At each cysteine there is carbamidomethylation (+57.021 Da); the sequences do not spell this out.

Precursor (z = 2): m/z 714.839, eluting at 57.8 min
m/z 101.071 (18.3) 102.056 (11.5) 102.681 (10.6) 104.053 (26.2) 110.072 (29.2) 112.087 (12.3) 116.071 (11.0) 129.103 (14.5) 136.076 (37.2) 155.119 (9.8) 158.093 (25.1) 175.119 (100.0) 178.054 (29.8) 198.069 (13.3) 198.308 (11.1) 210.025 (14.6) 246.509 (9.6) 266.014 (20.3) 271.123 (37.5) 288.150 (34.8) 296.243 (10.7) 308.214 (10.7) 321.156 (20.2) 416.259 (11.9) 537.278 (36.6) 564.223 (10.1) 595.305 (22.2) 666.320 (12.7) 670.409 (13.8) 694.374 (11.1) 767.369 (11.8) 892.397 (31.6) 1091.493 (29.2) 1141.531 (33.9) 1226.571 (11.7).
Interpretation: MRLCTTEAQYR
Assignment confidence: confident
Theoretical neutral mass: 1427.6650 Da
Backbone bonds with an ion: 6 of 10
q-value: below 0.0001
Species: Leishmania tarentolae
Residues whose order the peaks leave open: M1-R2, L3-T5, A8-Q9
Marked peaks: 175.119 = y1 +R, 537.278 = y4 +AQY, 666.320 = y5 +E, 767.369 = y6 +T, 1141.531 = y9 +LCT, 288.150 = b2 +MR, 892.397 = b7, 1091.493 = b9 +AQ, 158.093 = y1-NH3, 321.156 = y2-NH3, 271.123 = b2-NH3, 101.071 = Imm-Q, 102.056 = Imm-E, 104.053 = Imm-M, 112.087 = Imm-R-NH3, 136.076 = Imm-Y

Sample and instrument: Species listed for the study: Leishmania tarentolae and Trypanosoma cruzi cruzi. The sample was digested using trypsin. Fragment spectra were generated by HCD and measured on Q Exactive.